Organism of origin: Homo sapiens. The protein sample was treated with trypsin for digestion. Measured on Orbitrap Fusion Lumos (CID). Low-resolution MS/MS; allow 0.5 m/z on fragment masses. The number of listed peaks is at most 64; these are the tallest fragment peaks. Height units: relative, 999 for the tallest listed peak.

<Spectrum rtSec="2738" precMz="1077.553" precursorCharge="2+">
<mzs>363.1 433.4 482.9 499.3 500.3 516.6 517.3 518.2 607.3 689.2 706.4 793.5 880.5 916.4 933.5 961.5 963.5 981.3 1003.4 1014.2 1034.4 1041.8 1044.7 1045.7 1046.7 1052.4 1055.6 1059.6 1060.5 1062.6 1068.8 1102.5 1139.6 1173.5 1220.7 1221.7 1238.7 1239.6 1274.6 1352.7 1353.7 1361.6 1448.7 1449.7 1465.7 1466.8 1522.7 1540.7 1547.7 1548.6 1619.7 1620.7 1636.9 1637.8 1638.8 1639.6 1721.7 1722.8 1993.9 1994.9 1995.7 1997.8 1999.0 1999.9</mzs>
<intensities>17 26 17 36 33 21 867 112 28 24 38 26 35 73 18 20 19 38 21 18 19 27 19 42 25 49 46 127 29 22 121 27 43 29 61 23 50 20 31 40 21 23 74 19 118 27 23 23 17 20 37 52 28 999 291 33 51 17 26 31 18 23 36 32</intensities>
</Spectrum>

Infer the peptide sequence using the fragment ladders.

The precursor ion (m/z 1077.553, charge 2+) has a neutral mass of 2153.091 Da.

From a start of water plus a proton (19.018), the y ions read from the C-terminal end:
y ion 363.1: +344.1 = an unread stretch
y ion 517.3: +154.2 = tentatively G + P, order unknown
y ion 689.2: +171.9 = tentatively A + T, or D + G, order unknown
y ion 916.4: +227.2 = tentatively A + R, or L/I + N, or Q + V, order unknown
y ion 1102.5: +186.1 = tentatively W, or A + D, or E + G, or S + V, order unknown
y ion 1173.5: +71.0 = A
y ion 1274.6: +101.1 = T
y ion 1361.6: +87.0 = S
y ion 1547.7: +186.1 = tentatively W, or A + D, or E + G, or S + V, order unknown
y ion 1721.7: +174.0 = a mass that would fit S + S
What remains between the final y ion and the whole peptide (MH+)? 432.4 = Q with the terminal +304.21

From the N-terminus, the b series, with one proton (1.007) as its origin:
b1 433.4: +432.4 = Q with the terminal +304.21
b3 607.3: +173.9 = a mass that would fit S + S
b4 706.4: +99.1 = V
b5 793.5: +87.1 = S
b6 880.5: +87.0 = S
b8 1052.4: +171.9 = tentatively A + T, or D + G, order unknown
b9 1139.6: +87.2 = S
b10 1238.7: +99.1 = V
b11 1352.7: +114.0 = N
b12 1465.7: +113.0 = L/I
b13 1522.7: +57.0 = G
b14 1637.8: +115.1 = D

Sequence with mass gaps: (+304.21)-Q[173.9 Da]VSSTASVNLGD[154.2 Da][344.1 Da]. I and L are not distinguished.

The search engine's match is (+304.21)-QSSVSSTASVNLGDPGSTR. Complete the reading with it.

SS accounts for the 173.9 gap (calc. 174.064).
PG accounts for the 154.2 gap (calc. 154.074).
STR accounts for the 344.1 gap (calc. 344.181).
Total: 2153.088 Da calculated, 2153.091 Da from the precursor.

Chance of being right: 99%
Peak identities: 363.1 is y3; 433.4 is b1; 517.3 is y5; 518.2 is y5 isotope; 607.3 is b3; 689.2 is y7; 706.4 is b4; 793.5 is b5; 880.5 is b6; 916.4 is y9; 963.5 is b7-H2O; 1034.4 is b8-H2O; 1052.4 is b8; 1068.8 is precursor-H2O++; 1102.5 is y11; 1139.6 is b9; 1173.5 is y12; 1220.7 is b10-H2O; 1221.7 is b10-H2O isotope; 1238.7 is b10; 1239.6 is b10 isotope; 1274.6 is y13; 1352.7 is b11; 1353.7 is b11 isotope; 1361.6 is y14; 1465.7 is b12; 1466.8 is b12 isotope; 1522.7 is b13; 1547.7 is y16; 1619.7 is b14-H2O; 1637.8 is b14; 1638.8 is b14 isotope; 1721.7 is y18; 1722.8 is y18 isotope